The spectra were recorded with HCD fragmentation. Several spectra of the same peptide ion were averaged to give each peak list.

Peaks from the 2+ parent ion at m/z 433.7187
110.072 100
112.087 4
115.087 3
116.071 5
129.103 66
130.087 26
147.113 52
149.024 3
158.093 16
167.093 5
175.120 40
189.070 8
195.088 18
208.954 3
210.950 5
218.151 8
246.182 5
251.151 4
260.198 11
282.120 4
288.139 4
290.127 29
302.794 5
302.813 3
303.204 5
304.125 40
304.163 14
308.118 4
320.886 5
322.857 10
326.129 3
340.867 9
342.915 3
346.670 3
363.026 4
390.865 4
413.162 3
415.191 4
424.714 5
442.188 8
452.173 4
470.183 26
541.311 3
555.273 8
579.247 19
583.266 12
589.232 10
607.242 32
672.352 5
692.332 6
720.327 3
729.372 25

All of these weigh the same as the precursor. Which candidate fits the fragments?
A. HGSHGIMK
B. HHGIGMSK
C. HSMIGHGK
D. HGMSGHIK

The answer is D. Compare the matched b and y ions: 6 for A, 3 for B, 3 for C and 12 for D.

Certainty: 0.99
Identified fragments:
imm H 110.072
y1-H2O 129.103
y1-NH3 130.087
y1 147.113
a2 167.093
internal GM 189.070
b2 195.088
internal HI 251.151
y2 260.198
internal SGH 282.120
b6++ 304.125
b3-H2O 308.118
b3 326.129
b4 413.162
p-H2O++ 424.714
a5 442.188
b5-H2O 452.173
b5 470.183
y5 541.311
a6 579.247
b6-H2O 589.232
b6 607.242
y6 672.352
a7 692.332
b7 720.327
y7 729.372